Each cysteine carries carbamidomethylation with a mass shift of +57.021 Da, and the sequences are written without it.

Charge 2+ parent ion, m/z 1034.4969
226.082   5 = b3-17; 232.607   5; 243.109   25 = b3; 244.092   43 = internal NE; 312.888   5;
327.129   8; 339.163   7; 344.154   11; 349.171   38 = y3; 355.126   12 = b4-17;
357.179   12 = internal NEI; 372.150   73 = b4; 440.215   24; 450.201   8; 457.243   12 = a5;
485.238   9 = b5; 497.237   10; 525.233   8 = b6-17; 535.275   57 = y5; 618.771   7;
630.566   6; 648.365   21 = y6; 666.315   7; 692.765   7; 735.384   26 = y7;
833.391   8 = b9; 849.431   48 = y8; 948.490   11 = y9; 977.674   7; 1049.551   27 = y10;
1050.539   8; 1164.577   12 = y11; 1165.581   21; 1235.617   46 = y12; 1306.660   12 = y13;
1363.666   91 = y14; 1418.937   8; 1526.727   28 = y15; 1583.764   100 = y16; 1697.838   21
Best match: GANEIGYGAADTVNSISVSDK, secure
PTMs: none; Calculated mass: 2066.9756 Da; Intensity explained: 81%; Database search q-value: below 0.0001; Protein's organism: Bdellovibrio bacteriovorus; Order not fixed by the main ion series: G1-N3, S17-V18, S19-K21

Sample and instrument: Recorded for this sample: organism: Bdellovibrio bacteriovorus; material: cells; extract: whole cell extract; method: Q Exactive, HCD, 120 min gradient. Enzyme used for proteolysis: trypsin. Fragmentation mode: HCD.